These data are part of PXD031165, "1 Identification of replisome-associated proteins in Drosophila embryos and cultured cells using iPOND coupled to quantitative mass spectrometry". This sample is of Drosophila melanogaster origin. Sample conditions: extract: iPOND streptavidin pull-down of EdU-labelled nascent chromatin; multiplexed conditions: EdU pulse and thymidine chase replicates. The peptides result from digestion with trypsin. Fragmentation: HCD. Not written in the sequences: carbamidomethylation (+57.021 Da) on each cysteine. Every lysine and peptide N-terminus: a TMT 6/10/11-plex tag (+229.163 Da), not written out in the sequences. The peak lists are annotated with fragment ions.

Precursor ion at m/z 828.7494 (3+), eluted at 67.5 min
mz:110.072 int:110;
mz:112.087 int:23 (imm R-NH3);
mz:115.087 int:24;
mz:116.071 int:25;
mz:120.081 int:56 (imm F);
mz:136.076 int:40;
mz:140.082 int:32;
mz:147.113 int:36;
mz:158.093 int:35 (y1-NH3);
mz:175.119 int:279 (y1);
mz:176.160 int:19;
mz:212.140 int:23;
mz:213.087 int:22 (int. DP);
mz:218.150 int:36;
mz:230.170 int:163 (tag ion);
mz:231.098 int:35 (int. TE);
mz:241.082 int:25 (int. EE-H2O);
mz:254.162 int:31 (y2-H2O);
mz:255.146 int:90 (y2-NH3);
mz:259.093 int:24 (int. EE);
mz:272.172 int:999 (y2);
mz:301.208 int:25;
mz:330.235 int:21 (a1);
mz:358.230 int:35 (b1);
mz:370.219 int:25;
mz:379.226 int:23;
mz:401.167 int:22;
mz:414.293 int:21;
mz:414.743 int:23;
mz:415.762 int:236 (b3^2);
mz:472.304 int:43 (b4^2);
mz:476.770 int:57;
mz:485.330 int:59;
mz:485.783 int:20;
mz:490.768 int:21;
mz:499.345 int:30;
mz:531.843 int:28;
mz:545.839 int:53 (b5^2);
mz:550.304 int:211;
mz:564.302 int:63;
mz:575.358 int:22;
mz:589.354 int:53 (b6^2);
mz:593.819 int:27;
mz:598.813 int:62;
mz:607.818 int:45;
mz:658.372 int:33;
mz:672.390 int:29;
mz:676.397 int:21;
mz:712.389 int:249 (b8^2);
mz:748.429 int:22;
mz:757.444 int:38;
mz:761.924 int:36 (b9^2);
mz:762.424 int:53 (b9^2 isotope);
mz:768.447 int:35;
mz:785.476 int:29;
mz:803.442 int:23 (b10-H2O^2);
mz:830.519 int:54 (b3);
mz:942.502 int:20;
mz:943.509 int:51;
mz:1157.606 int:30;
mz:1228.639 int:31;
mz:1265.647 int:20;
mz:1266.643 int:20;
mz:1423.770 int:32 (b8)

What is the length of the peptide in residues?
17 amino acid residues.

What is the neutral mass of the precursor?
2483.226 Da. Working: subtract the proton mass 1.00728 from the m/z, then multiply by 3.

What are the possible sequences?
QKDIFSMDVTEEESDPR
Reliability: 99%
Other contenders: none

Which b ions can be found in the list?
b1, b3, b4, b5, b6, b8 and b9.

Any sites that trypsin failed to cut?
Missed sites: 1, after K2.

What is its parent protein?
Succinate--CoA ligase [GDP-forming] subunit beta, mitochondrial (ScsbetaG, Q9V470), residues 255 to 271 (not unique: other genes encoding it, 1).